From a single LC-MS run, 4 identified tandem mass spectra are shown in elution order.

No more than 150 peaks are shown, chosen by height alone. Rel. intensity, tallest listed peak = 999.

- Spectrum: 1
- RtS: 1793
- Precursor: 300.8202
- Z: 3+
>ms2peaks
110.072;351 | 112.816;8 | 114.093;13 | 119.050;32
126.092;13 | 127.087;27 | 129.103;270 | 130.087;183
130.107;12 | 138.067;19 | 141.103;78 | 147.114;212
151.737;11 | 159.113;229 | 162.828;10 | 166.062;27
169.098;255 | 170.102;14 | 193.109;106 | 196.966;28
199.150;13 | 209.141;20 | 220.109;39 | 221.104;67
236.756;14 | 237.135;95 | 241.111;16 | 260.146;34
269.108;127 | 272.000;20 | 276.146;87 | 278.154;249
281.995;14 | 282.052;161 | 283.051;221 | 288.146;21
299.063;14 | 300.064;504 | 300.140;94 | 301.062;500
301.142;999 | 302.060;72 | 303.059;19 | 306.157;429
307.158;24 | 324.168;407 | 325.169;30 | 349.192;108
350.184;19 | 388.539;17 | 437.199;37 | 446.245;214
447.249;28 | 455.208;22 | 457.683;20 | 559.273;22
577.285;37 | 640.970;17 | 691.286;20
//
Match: SVHMPAMK
Chance of being right: 99%
Modified residues: none
Formula: C38H65N11O10S2
Mass error: +3.4 ppm
Protein match: Cerebral dopamine neurotrophic factor (CDNF, Q49AH0)
Residues: 104-111
Fragment assignments:
* 306.16 = b3-H2O
* 324.17 = b3
* 110.07 = immonium H
* 129.10 = y1-H2O
* 169.10 = b2-H2O
* 278.15 = y2
* 159.11 = a2
* 446.25 = y4
* 147.11 = y1
* 130.09 = y1-NH3
* 269.11 = int(HM)
* 349.19 = y3
* 237.14 = int(VH)
* 300.14 = int(MPA)
* 577.29 = y5
* 437.20 = b4-H2O
* 260.15 = y2-H2O
* 325.17 = b3 isotope
* 447.25 = y4 isotope
* 307.16 = b3-H2O isotope
* 455.21 = b4
* 209.14 = int(VH-CO)
* 241.11 = int(HM-CO)
* 170.10 = b2-H2O isotope
* 130.11 = y1-H2O isotope

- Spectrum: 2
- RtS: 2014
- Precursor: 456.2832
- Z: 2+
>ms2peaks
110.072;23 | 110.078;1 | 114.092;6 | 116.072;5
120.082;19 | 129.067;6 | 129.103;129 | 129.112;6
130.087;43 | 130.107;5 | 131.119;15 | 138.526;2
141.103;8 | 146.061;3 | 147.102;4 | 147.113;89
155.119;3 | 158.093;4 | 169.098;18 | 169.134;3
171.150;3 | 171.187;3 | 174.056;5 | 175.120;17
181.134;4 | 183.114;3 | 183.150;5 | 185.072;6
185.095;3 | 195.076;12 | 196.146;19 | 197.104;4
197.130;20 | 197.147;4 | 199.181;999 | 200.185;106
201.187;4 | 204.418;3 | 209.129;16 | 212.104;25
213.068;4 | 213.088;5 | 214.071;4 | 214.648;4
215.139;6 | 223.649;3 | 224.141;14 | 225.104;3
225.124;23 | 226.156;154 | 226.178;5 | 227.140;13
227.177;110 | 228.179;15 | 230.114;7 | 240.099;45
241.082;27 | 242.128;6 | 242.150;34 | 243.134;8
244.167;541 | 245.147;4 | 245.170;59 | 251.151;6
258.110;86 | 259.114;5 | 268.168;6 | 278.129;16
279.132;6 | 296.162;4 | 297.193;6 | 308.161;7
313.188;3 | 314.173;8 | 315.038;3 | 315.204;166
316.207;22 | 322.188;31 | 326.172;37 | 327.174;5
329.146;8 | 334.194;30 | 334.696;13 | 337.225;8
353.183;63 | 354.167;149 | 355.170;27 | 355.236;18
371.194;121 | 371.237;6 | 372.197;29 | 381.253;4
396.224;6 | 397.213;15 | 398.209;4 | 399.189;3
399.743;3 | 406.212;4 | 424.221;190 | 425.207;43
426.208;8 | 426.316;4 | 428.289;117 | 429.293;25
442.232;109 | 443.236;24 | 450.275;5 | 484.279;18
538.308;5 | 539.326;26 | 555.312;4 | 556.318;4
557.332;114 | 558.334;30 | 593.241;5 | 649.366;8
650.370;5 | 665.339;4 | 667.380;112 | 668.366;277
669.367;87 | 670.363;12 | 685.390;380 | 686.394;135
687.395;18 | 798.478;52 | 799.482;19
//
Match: LIQELAPK
Chance of being right: 99%
Modified residues: none
Formula: C42H74N10O12
Mass error: +3.4 ppm
Protein match: Cerebral dopamine neurotrophic factor (CDNF, Q49AH0)
Residues: 170-177
Fragment assignments:
* 199.18 = a2
* 244.17 = y2
* 685.39 = y6
* 668.37 = y6-NH3
* 315.20 = y3
* 226.16 = y2-H2O
* 686.39 = y6 isotope
* 129.10 = y1-H2O
* 371.19 = int(IQE)
* 428.29 = y4
* 557.33 = y5
* 667.38 = y6-H2O
* 227.18 = b2
* 442.23 = int(QELA)
* 200.19 = a2 isotope
* 147.11 = y1
* 669.37 = y6-NH3 isotope
* 258.11 = int(QE)
* 353.18 = int(IQE-H2O)
* 245.17 = y2 isotope
* 798.48 = y7
* 240.10 = int(QE-H2O)
* 130.09 = y1-NH3
* 242.15 = int(IQ)
* 558.33 = y5 isotope
* 334.19 = y6-H2O^2
* 372.20 = int(IQE) isotope
* 539.33 = y5-H2O
* 429.29 = y4 isotope
* 443.24 = int(QELA) isotope
* 225.12 = int(EL-H2O)
* 316.21 = y3 isotope
* 799.48 = y7 isotope
* 484.28 = b4
* 355.24 = b3
* 169.10 = int(AP)
* 687.40 = y6 2nd isotope
* 228.18 = b2 isotope
* 227.14 = y2-NH3
* 334.70 = y6-H2O^2 isotope
* 314.17 = int(ELA)
* 141.10 = int(AP-CO)
* 337.23 = b3-H2O
* 243.13 = int(EL)
* 230.11 = int(QE-CO)
* 297.19 = y3-H2O
* 215.14 = int(EL-CO)
* 259.11 = int(QE) isotope
* 130.11 = y1-H2O isotope
* 201.19 = a2 2nd isotope
* 296.16 = int(ELA-H2O)
* 214.65 = y4^2
* 399.74 = y7^2

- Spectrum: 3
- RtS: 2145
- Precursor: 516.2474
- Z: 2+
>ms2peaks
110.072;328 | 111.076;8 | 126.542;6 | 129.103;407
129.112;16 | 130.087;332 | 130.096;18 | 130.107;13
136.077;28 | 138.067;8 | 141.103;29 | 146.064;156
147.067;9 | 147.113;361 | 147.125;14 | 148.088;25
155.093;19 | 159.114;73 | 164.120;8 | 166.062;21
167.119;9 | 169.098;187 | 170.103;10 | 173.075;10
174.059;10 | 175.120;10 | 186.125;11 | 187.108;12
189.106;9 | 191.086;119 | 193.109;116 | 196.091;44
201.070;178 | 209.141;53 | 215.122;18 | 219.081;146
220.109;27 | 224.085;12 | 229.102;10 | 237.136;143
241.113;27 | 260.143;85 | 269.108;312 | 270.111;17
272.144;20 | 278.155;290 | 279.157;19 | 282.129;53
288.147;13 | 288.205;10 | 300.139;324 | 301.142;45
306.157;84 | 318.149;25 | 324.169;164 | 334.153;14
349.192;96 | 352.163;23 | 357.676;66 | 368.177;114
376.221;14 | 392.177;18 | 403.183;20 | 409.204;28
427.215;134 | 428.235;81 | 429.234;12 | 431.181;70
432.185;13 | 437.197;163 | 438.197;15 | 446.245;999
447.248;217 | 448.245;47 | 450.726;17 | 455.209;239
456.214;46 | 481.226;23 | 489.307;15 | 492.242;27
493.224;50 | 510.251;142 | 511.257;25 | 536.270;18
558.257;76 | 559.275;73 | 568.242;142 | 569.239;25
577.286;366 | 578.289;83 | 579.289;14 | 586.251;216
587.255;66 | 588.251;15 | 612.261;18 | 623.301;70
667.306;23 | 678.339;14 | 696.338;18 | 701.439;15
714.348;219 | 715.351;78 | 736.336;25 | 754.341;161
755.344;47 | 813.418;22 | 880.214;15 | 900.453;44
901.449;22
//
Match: MSVHMPAMK
Chance of being right: 99%
Modified residues: none
Formula: C43H74N12O11S3
Mass error: +3.9 ppm
Protein match: Cerebral dopamine neurotrophic factor (CDNF, Q49AH0)
Residues: 103-111
Fragment assignments:
* 446.25 = y4
* 129.10 = y1-H2O
* 577.29 = y5
* 147.11 = y1
* 130.09 = y1-NH3
* 110.07 = immonium H
* 300.14 = b3-H2O
* 269.11 = int(HM)
* 278.16 = y2
* 455.21 = b4
* 714.35 = y6
* 447.25 = y4 isotope
* 586.25 = b5
* 169.10 = int(PA)
* 201.07 = b2-H2O
* 324.17 = int(SVH)
* 437.20 = b4-H2O
* 754.34 = b7
* 219.08 = b2
* 237.14 = int(VH)
* 568.24 = b5-H2O
* 427.22 = a4
* 191.09 = a2
* 368.18 = int(VHM)
* 349.19 = y3
* 260.14 = y2-H2O
* 306.16 = int(SVH-H2O)
* 578.29 = y5 isotope
* 428.24 = y4-H2O
* 715.35 = y6 isotope
* 558.26 = a5
* 159.11 = int(SV-CO)
* 431.18 = int(MPAM)
* 357.68 = y6^2
* 587.26 = b5 isotope
* 209.14 = int(VH-CO)
* 755.34 = b7 isotope
* 456.21 = b4 isotope
* 301.14 = b3-H2O isotope
* 900.45 = y8
* 141.10 = int(PA-CO)
* 241.11 = int(HM-CO)
* 318.15 = b3
* 736.34 = b7-H2O
* 901.45 = y8 isotope
* 813.42 = y7
* 279.16 = y2 isotope
* 450.73 = y8^2
* 270.11 = int(HM) isotope
* 438.20 = b4-H2O isotope
* 579.29 = y5 2nd isotope
* 432.19 = int(MPAM) isotope
* 187.11 = int(SV)
* 429.23 = y4-H2O isotope
* 170.10 = int(PA) isotope
* 229.10 = int(MP)
* 111.08 = immonium H isotope

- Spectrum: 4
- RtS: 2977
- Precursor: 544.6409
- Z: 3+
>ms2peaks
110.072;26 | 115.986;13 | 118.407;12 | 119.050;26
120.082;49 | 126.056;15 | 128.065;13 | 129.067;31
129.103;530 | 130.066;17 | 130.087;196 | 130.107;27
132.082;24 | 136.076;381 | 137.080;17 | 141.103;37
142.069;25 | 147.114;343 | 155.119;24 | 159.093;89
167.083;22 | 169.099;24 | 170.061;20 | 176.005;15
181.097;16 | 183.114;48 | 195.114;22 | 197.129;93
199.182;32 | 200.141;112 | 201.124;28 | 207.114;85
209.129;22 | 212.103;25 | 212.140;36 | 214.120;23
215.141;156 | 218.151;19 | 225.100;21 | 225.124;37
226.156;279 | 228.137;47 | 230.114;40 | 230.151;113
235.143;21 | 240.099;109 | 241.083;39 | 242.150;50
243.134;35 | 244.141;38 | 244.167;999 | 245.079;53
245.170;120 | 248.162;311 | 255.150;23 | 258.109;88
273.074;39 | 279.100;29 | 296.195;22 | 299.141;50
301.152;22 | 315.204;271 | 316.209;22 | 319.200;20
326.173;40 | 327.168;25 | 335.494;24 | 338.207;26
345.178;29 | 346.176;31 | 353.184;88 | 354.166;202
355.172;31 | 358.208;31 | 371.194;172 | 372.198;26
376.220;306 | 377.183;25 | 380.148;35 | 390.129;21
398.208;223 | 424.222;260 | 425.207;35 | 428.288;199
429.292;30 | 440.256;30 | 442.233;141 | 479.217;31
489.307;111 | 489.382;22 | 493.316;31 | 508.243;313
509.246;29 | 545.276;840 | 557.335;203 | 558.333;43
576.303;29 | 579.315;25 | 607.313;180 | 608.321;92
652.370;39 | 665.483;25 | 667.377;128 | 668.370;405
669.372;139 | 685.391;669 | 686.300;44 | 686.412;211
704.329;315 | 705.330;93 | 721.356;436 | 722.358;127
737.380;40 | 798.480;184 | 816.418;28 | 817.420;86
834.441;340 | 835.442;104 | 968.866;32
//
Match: KTDYVNLIQELAPK
Chance of being right: 99%
Modified residues: none
Formula: C74H122N18O23
Mass error: +4.8 ppm
Protein match: Cerebral dopamine neurotrophic factor (CDNF, Q49AH0)
Residues: 164-177
Fragment assignments:
* 244.17 = y2
* 685.39 = y6
* 129.10 = y1-H2O
* 721.36 = b6
* 668.37 = y6-NH3
* 136.08 = immonium Y
* 147.11 = y1
* 834.44 = b7
* 704.33 = b6-NH3
* 508.24 = b4
* 226.16 = y2-H2O
* 315.20 = y3
* 557.34 = y5
* 428.29 = y4
* 130.09 = y1-NH3
* 798.48 = y7
* 607.31 = b5
* 371.19 = int(IQE)
* 215.14 = int(EL-CO)
* 442.23 = int(QELA)
* 669.37 = y6-NH3 isotope
* 667.38 = y6-H2O
* 722.36 = b6 isotope
* 245.17 = y2 isotope
* 230.15 = b2
* 200.14 = int(NL-CO)
* 240.10 = int(QE-H2O)
* 835.44 = b7 isotope
* 705.33 = b6-NH3 isotope
* 608.32 = b5 isotope
* 353.18 = int(IQE-H2O)
* 258.11 = int(QE)
* 817.42 = b7-NH3
* 242.15 = int(IQ)
* 228.14 = int(NL)
* 558.33 = y5 isotope
* 230.11 = int(QE-CO)
* 225.12 = int(EL-H2O)
* 141.10 = int(AP-CO)
* 212.14 = b2-H2O
* 380.15 = int(TDY)
* 243.13 = int(EL)
* 479.22 = int(TDYV)
* 429.29 = y4 isotope
* 345.18 = b3
* 509.25 = b4 isotope
* 279.10 = int(DY)
* 130.11 = y1-H2O isotope
* 372.20 = int(IQE) isotope
* 327.17 = b3-H2O
* 579.32 = a5
* 377.18 = int(YVN)
* 169.10 = int(AP)
* 214.12 = int(VN)
* 316.21 = y3 isotope
* 137.08 = immonium Y isotope

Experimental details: The sample was taken from Homo sapiens. Method used for fragmentation: HCD.